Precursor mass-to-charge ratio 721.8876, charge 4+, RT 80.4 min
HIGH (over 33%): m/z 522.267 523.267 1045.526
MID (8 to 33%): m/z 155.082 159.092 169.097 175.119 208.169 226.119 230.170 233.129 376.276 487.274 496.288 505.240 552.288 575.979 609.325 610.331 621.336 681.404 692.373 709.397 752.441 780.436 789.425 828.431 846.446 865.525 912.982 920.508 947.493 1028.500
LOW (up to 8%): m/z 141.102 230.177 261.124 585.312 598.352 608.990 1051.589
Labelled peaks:
| m/z | ion |
|---|---|
| 175.119 | y1 +R |
| 522.267 | y4 +PYS |
| 621.336 | y5 +V |
| 692.373 | y6 +A |
| 789.425 | y7 +P |
| 846.446 | y8 +G |
| 947.493 | y9 +T |
| 920.508 | y17^2 |
| 1045.526 | b6 |
| 523.267 | b6^2 |
| 552.288 | b11^3 |
| 585.312 | b12^3 +V |
| 912.982 | b13^2 +A |
| 608.990 | b13^3 |
| 505.240 | y4-NH3 |
| 828.431 | y8-H2O |
| 598.352 | b3-NH3 |
| 1028.500 | b6-NH3 |
| 141.102 | internal-PA-CO |
| 155.082 | internal-GP |
| 169.097 | internal-PA |
| 226.119 | internal-GPA |
| 233.129 | internal-PY-CO |
| 261.124 | internal-PY |
| 496.288 | internal-PRLE |
| 610.331 | internal-PRLEN |
| 709.397 | internal-PRLENV |
| 159.092 | immonium W |
| 230.170 | cleaved tag |
| 609.325 | b13^3 13C |
Proposed peptide: (+229.16)-RTQWEDPRLENVAITGPAVPYSR (prob. 0.99)
Formula: C125[13C]4H203N36[15N]O38
Precursor error: +0.6 ppm
Intensity explained: 81%
Cleavages seen: 11 of 22
Protein: E3 ubiquitin-protein ligase NEDD4 (NEDD4, P46934)
Residues whose order the peaks leave open: R1-D6, P7-N11, P20-S22

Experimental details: The specimen is from Homo sapiens. Conditions of this sample: run type: fraction series; material: cells; fraction: 5. Digested with trypsin. Fragment spectra were generated by HCD and measured on Q Exactive HF.